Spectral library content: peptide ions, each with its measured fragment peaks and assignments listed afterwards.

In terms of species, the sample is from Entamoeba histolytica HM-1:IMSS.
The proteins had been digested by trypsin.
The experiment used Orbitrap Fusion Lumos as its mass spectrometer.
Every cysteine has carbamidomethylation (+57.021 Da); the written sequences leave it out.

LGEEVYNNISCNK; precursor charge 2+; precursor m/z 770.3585
1426.623	12% = y12
1369.598	5% = y11
1240.562	19% = y10
1222.552	3% = y10-H2O
1111.519	34% = y9
1094.490	4% = y9-NH3
1023.418	3%
1012.450	100% = y8
995.423	13% = y8-NH3
902.392	3% = b8-NH3
849.388	46% = y7
832.361	6% = y7-NH3
761.352	3% = precursor-H2O++
735.346	22% = y6
718.322	4% = y6-NH3
657.367	5%
621.303	15% = y5
592.267	3%
528.267	9% = b5
508.218	69% = y4
505.241	3% = internal YNNI
500.271	10% = a5
491.194	3% = y4-NH3
483.244	7%
482.262	4%
429.198	35% = b4
421.186	23% = y3
415.183	12% = internal GEEV
411.187	6% = b4-H2O
404.158	4% = y3-NH3
401.203	9% = a4
392.156	5% = internal YNN
387.188	5%
384.178	3%
383.194	3%
366.165	6%
363.097	3%
358.160	7% = internal EEV
354.203	3%
342.177	4% = internal NNI
340.151	5% = internal EEV-H2O
316.114	36% = internal GEE
312.156	3%
300.202	5%
300.155	29% = b3
298.104	3% = internal GEE-H2O
278.113	6% = internal YN
272.160	5% = a3
261.156	16% = y2
259.092	21% = internal EE
248.070	6% = internal SC
244.213	13%
244.129	5% = y2-NH3
241.082	8% = internal EE-H2O
231.098	3% = internal EE-CO
229.118	5% = internal EV
228.135	3% = internal NI
226.119	4%
201.123	6% = internal IS
187.071	25% = internal GE
183.113	4% = internal IS-H2O
175.119	5%
171.113	36% = b2
159.076	7% = internal GE-CO
Probability correct: 99%

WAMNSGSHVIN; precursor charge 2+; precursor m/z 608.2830
1079.527	7%
1031.576	10%
1030.589	13%
1029.477	16% = y10
958.440	25% = y9
942.470	23%
897.419	10%
871.350	9% = b8
860.461	14%
854.325	14% = b8-NH3
841.419	8%
827.398	19% = y8
826.393	14%
810.373	7% = y8-NH3
784.339	15%
761.394	19%
713.295	22%
695.349	12% = y7-H2O
624.335	15%
614.235	18%
582.262	17%
531.261	7%
515.788	7%
483.194	8%
477.201	8% = b9-NH3++
468.219	13%
454.231	7%
436.180	10% = b8++
427.666	21% = b8-NH3++
413.669	11%
381.199	7%
316.114	9%
300.203	19%
294.181	11%
275.125	10%
258.124	60% = b2
246.145	12% = y2
244.213	48%
242.150	17%
241.097	20%
237.135	9%
230.129	56% = a2
225.043	8%
213.102	18%
201.123	7%
190.053	7%
187.071	7%
185.165	11%
185.128	10%
185.107	11%
175.119	18%
173.128	8%
170.060	21%
159.092	100% = W immonium
158.097	21%
157.133	31%
147.113	21%
143.118	10%
136.076	20%
133.061	25% = y1
132.081	16%
130.086	10%
130.065	43%
129.102	27%
Probability correct: 99%

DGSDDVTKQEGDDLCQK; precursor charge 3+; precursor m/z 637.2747
1325.628	11%
1324.613	11%
1323.617	10%
1291.590	10%
1220.563	11% = y10
1092.465	16% = y9
1075.435	22%
1011.524	10%
964.404	30% = y8
946.404	10% = b9
869.374	10% = y15++
835.358	42% = y7
826.368	23% = y14++ M+1
825.867	17% = y14++
812.409	75%
811.901	26%
790.414	27%
710.838	15% = y12++
699.360	14%
686.414	10%
675.290	18%
672.251	10% = b7-H2O
663.312	22% = y5
662.806	13%
661.306	14% = y11++
658.332	10%
610.780	10% = y10++
606.322	11%
573.267	16%
548.285	24% = y4
541.941	51%
541.609	11%
537.729	11% = y9-H2O++
527.278	12%
490.144	12% = b5
474.166	8%
435.203	20% = y3
300.203	86%
292.130	11%
286.155	10%
279.098	12%
275.172	18% = y2
260.088	20% = b3
258.160	79%
258.145	13% = y2-NH3
244.213	100%
242.150	9%
242.078	10% = b3-H2O
241.134	35%
240.135	12%
232.093	11% = a3
230.150	40%
223.108	9%
214.083	9%
213.138	17%
212.140	10%
201.123	26%
187.108	9%
187.087	11%
186.128	25%
175.119	21%
173.128	47%
173.056	43% = b2
159.091	17%
Probability correct: 99%

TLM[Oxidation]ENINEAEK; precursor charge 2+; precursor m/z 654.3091
1093.481	31% = y9
1029.483	27% = y9-CH4SO
989.515	10%
957.420	3%
946.446	32% = y8
928.434	6% = y8-H2O
876.431	20%
817.403	23% = y7
800.384	3% = y7-NH3
747.298	3%
718.336	3% = b6
706.327	11%
703.361	14% = y6
649.307	3%
622.817	8% = precursor-CH4SO++ M+1
622.313	8% = precursor-CH4SO++
613.803	3%
590.277	24% = y5
571.790	4%
568.778	3%
547.245	9% = y9++
538.732	5% = y9-NH3++
536.779	5%
529.232	3%
515.246	15% = y9-CH4SO++
512.249	3%
508.313	3%
504.212	4% = internal LM[Oxidation]EN
476.236	8% = y4
458.225	3% = y4-H2O
444.282	75%
426.272	4%
421.281	3%
391.129	5% = internal M[Oxidation]EN
362.174	5% = b3
360.132	3%
347.192	11% = y3
331.143	3%
320.129	4%
315.130	3% = internal NEA
300.203	3%
298.176	8% = b3-CH4SO
277.085	9% = internal M[Oxidation]E
276.155	6% = y2
261.126	4% = internal LM[Oxidation]
259.074	4% = internal M[Oxidation]E-H2O
258.145	6% = y2-H2O
249.090	6% = internal M[Oxidation]E-CO
244.213	5%
244.166	9%
244.092	5% = internal EN
240.134	3%
234.145	11%
215.139	19% = b2
211.144	8%
187.144	100% = a2
183.149	7%
180.102	5%
173.092	4%
171.149	7%
169.133	4%
147.113	13% = y1
145.097	3%
143.118	4%
Probability correct: 99%